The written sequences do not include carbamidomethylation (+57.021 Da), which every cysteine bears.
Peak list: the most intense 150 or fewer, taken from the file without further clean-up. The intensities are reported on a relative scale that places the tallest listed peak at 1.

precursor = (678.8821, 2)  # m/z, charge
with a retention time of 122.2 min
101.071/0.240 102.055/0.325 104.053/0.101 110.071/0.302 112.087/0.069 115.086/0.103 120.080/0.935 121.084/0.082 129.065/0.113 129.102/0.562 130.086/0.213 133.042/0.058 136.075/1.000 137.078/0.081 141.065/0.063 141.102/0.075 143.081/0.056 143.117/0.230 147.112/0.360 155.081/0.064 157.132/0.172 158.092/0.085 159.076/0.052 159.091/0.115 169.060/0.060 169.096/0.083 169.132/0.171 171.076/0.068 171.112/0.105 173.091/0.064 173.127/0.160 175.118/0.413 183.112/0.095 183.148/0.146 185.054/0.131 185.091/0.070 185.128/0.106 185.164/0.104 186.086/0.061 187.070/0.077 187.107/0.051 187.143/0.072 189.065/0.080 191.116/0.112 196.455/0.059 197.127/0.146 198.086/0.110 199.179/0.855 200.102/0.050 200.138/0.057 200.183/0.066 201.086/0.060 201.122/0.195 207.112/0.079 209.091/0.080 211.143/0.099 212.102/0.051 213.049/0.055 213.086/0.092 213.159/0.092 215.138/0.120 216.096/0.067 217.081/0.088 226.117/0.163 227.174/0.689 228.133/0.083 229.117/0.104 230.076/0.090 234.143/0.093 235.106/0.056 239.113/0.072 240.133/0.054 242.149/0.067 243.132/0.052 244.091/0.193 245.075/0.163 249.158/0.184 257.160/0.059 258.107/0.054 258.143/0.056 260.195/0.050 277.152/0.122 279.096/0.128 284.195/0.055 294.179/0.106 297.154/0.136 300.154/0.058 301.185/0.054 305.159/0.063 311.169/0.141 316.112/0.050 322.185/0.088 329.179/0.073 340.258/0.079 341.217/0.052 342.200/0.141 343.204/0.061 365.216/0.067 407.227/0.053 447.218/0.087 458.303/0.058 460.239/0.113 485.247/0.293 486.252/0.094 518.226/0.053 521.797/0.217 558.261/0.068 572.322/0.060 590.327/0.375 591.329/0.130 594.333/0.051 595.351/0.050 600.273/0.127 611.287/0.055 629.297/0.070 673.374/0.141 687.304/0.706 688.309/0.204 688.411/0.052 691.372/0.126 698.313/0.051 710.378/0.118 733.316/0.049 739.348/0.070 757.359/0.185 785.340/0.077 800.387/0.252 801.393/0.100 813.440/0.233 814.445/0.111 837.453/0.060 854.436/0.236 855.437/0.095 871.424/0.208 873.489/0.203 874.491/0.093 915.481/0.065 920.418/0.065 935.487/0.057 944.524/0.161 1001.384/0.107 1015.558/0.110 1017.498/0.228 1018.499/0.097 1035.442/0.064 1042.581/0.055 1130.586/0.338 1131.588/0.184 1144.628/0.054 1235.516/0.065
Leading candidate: LLLYYTPQAFK
Match probability: 0.90
Modifications: none; Elemental formula: C68H101N13O16; Theoretical neutral mass: 1355.7489 Da; Mass error: +0.5 ppm; Matched intensity: 36%; Backbone bonds with an ion: 8 of 10; Stretches of unproven order: P7-Q8
Annotation:
147.11	y(1)
294.18	y(2)
365.22	y(3)
590.33	y(5)
691.37	y(6)
854.44	y(7)
1017.50	y(8)
1130.59	y(9)
227.17	b(2)
340.26	b(3)
129.10	y(1)-H2O
130.09	y(1)-NH3
277.15	y(2)-NH3
199.18	a(2)
297.15	internal PQA
101.07	immonium Q
120.08	immonium F
136.08	immonium Y
121.08	immonium F M+1
137.08	immonium Y M+1
200.18	a(2) M+1
591.33	y(5) M+1
855.44	y(7) M+1
1018.50	y(8) M+1
1131.59	y(9) M+1
Further peaks fit a co-eluting peptide: LLDAATVTHLFR/2 at m/z 678.89, with y(1) 175.12, y(2) 322.19, b(3) 342.20, y(5) 673.37, y(7) 873.49, y(8) 944.52, y(9) 1015.56

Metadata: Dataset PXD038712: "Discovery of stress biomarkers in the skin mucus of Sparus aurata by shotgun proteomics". The sample is from Sparus aurata. Sample details: material: skin mucus; treatment: hypoxia. The peptides come from proteins digested with trypsin. Data were collected on Q Exactive.